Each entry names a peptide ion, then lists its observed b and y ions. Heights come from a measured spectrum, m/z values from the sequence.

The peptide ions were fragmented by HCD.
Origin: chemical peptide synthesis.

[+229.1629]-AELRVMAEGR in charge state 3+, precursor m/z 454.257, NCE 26
mz 175.119, height 0.04, ann y1
mz 232.140, height 0.33, ann y2
mz 282.134, height 0.01, ann y5++
mz 301.207, height 0.03, ann b1
mz 350.221, height 0.10, ann b4++
mz 361.183, height 0.03, ann y3
mz 399.755, height 0.01, ann b5++
mz 409.719, height 0.01, ann y7++
mz 430.250, height 0.51, ann b2
mz 432.220, height 0.09, ann y4
mz 465.276, height 0.03, ann b6++
mz 466.261, height 1.00, ann y8++
mz 500.794, height 0.05, ann b7++
mz 530.782, height 0.01, ann y9++
mz 543.334, height 0.04, ann b3
mz 563.261, height 0.11, ann y5
mz 565.315, height 0.54, ann b8++
mz 593.826, height 0.11, ann b9++
mz 662.329, height 0.10, ann y6

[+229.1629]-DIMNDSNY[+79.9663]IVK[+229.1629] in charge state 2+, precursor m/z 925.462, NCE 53
mz 345.197, height 1.00, ann b1
mz 376.276, height 0.16, ann y1
mz 458.281, height 0.21, ann b2
mz 475.344, height 0.06, ann y2
mz 588.428, height 0.01, ann y3
mz 589.322, height 0.09, ann b3
mz 703.365, height 0.05, ann b4
mz 818.392, height 0.08, ann b5
mz 905.424, height 0.02, ann b6
mz 1019.467, height 0.02, ann b7

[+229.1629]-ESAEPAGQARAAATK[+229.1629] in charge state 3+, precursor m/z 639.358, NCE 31
mz 359.213, height 0.16, ann b1
mz 376.276, height 0.11, ann y1
mz 423.772, height 0.03, ann y6++
mz 446.245, height 0.07, ann b2
mz 459.290, height 0.03, ann y7++
mz 477.323, height 0.11, ann y2
mz 517.282, height 0.12, ann b3
mz 548.361, height 0.12, ann y3
mz 551.830, height 0.02, ann y9++
mz 613.820, height 0.20, ann b10++
mz 619.398, height 0.14, ann y4
mz 635.875, height 1.00, ann y11++
mz 646.325, height 0.66, ann b4
mz 649.339, height 0.04, ann b11++
mz 684.857, height 0.03, ann b12++
mz 690.435, height 0.24, ann y5
mz 700.396, height 0.09, ann y12++
mz 720.376, height 0.04, ann b13++
mz 735.915, height 0.10, ann y13++
mz 770.899, height 0.05, ann b14++
mz 779.431, height 0.41, ann y14++
mz 814.414, height 0.10, ann b6
mz 871.436, height 0.15, ann b7
mz 1070.532, height 0.02, ann b9

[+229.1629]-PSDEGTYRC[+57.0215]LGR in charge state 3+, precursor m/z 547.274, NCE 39
mz 175.119, height 1.00, ann y1
mz 232.140, height 0.24, ann y2
mz 345.224, height 0.16, ann y3
mz 412.713, height 0.04, ann y6++
mz 414.255, height 0.19, ann b2
mz 491.748, height 0.23, ann y8++
mz 505.255, height 0.41, ann y4
mz 529.282, height 0.99, ann b3
mz 556.269, height 0.29, ann y9++
mz 568.283, height 0.08, ann b8++
mz 613.783, height 0.03, ann y10++
mz 648.298, height 0.03, ann b9++
mz 658.325, height 0.19, ann b4
mz 715.346, height 0.24, ann b5
mz 816.394, height 0.13, ann b6
mz 979.457, height 0.04, ann b7

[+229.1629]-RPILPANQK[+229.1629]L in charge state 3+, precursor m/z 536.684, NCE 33
mz 132.102, height 0.05, ann y1
mz 193.639, height 0.07, ann b1++
mz 242.166, height 0.02, ann b2++
mz 298.708, height 0.17, ann b3++
mz 309.213, height 0.03, ann y3++
mz 355.250, height 0.74, ann b4++
mz 366.234, height 0.12, ann y4++
mz 386.271, height 0.21, ann b1
mz 403.776, height 0.57, ann b5++
mz 439.295, height 0.74, ann b6++
mz 450.279, height 0.90, ann y6++
mz 483.324, height 0.03, ann b2
mz 489.360, height 1.00, ann y2
mz 496.316, height 0.76, ann b7++
mz 506.821, height 0.07, ann y7++
mz 560.345, height 0.64, ann b8++
mz 596.408, height 0.09, ann b3
mz 617.418, height 0.43, ann y3
mz 709.492, height 0.45, ann b4
mz 731.461, height 0.53, ann y4
mz 738.974, height 0.07, ann b9++
mz 802.498, height 0.28, ann y5
mz 877.582, height 0.12, ann b6
mz 899.551, height 0.50, ann y6
mz 991.625, height 0.09, ann b7
mz 1012.635, height 0.03, ann y7
mz 1222.772, height 0.03, ann y9

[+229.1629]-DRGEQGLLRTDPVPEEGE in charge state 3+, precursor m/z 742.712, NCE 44
mz 148.060, height 1.00, ann y1
mz 205.082, height 0.73, ann y2
mz 251.153, height 0.15, ann b2++
mz 279.664, height 0.04, ann b3++
mz 334.124, height 0.05, ann y3
mz 344.185, height 0.18, ann b4++
mz 345.197, height 0.60, ann b1
mz 408.214, height 0.10, ann b5++
mz 436.725, height 0.43, ann b6++
mz 493.267, height 0.50, ann b7++
mz 501.298, height 0.09, ann b2
mz 549.809, height 0.23, ann b8++
mz 558.320, height 0.09, ann b3
mz 560.220, height 0.10, ann y5
mz 627.859, height 0.10, ann b9++
mz 678.383, height 0.09, ann b10++
mz 687.362, height 0.18, ann b4
mz 735.897, height 0.56, ann b11++
mz 784.423, height 0.14, ann b12++
mz 815.421, height 0.04, ann b5
mz 872.442, height 0.09, ann b6
mz 985.526, height 0.10, ann b7
mz 1098.610, height 0.05, ann b8

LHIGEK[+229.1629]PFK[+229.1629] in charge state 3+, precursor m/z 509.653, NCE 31
mz 251.150, height 0.54, ann b2
mz 364.234, height 0.14, ann b3
mz 376.276, height 0.11, ann y1
mz 454.282, height 0.11, ann b6++
mz 489.331, height 0.09, ann y4++
mz 523.344, height 0.02, ann y2
mz 550.298, height 0.03, ann b5
mz 553.852, height 0.04, ann y5++
mz 582.363, height 0.74, ann y6++
mz 620.397, height 0.20, ann y3
mz 638.905, height 1.00, ann y7++
mz 707.435, height 0.02, ann y8++

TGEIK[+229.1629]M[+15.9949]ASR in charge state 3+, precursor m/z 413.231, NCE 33
mz 159.076, height 0.68, ann b2
mz 175.119, height 0.24, ann y1
mz 240.615, height 0.02, ann y4++
mz 262.151, height 0.20, ann y2
mz 288.119, height 0.58, ann b3
mz 333.188, height 0.32, ann y3
mz 379.734, height 0.03, ann b5++
mz 401.203, height 0.03, ann b4
mz 419.244, height 1.00, ann y5++
mz 475.786, height 0.67, ann y6++
mz 480.223, height 0.30, ann y4
mz 540.308, height 0.45, ann y7++
mz 568.818, height 0.73, ann y8++

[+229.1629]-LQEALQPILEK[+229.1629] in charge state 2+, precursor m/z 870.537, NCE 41
mz 343.254, height 0.49, ann b1
mz 376.276, height 0.51, ann y1
mz 471.313, height 0.43, ann b2
mz 505.318, height 0.32, ann y2
mz 600.355, height 0.82, ann b3
mz 618.402, height 0.38, ann y3
mz 671.393, height 1.00, ann b4
mz 731.486, height 0.07, ann y4
mz 784.477, height 0.54, ann b5
mz 828.539, height 0.70, ann y5
mz 912.535, height 0.52, ann b6
mz 956.598, height 0.05, ann y6
mz 1009.588, height 0.03, ann b7
mz 1069.682, height 0.04, ann y7
mz 1122.672, height 0.05, ann b8
mz 1140.719, height 0.03, ann y8
mz 1235.756, height 0.01, ann b9
mz 1269.762, height 0.02, ann y9
mz 1397.820, height 0.01, ann y10